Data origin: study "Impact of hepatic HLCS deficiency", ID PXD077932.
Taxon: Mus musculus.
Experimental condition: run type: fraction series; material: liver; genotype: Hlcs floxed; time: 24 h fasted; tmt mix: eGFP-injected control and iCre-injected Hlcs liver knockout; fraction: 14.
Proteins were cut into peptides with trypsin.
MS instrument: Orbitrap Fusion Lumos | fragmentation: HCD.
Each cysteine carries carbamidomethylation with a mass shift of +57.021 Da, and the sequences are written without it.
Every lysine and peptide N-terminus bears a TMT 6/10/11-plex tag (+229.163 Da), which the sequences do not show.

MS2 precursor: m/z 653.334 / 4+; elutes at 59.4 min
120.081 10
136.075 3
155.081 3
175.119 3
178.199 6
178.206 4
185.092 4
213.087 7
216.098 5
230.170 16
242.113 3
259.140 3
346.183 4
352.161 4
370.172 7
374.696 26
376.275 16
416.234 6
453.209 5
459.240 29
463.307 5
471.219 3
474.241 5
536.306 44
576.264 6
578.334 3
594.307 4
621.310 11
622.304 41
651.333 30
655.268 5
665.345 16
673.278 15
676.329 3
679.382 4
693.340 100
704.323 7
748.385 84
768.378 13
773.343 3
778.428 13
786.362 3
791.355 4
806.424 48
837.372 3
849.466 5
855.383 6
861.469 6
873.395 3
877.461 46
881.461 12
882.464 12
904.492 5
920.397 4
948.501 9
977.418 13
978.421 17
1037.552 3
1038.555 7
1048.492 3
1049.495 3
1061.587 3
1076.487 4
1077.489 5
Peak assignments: 376.275 y1 +K, 536.306 y2 +C, 651.333 y3 +D, 748.385 y4 +P, 374.696 y4++, 861.469 y5 +L, 948.501 y6 +S, 1061.587 y7 +L, 459.240 b3 +GGD, 622.304 b4 +Y, 693.340 b5 +A, 806.424 b6 +L, 877.461 b7 +A, 594.307 a4, 665.345 a5, 778.428 a6, 849.466 a7, 155.081 PG internal, 185.092 PD-CO internal, 213.087 PD internal, 216.098 SQ internal, 242.113 PGS internal, 370.172 PGSQ internal, 471.219 PGSQT internal, 136.075 imm. Y, 230.170 whole tag
Suggested sequence: GGDYALAPGSQTSDLSLPDCK
Estimated probability: 99%
Modified residues: only the fixed ones
Matched intensity: 71%
Probably co-isolated: GECQSEGVLFFQGNR (3+), giving 175.119 y1, 346.183 y3, 416.234 b2, 474.241 y4, 576.264 b3, 621.310 y5, 704.323 b4, 768.378 y6, 791.355 b5, 881.461 y7, 920.397 b6, 977.418 b7, 1037.552 y9, 1076.487 b8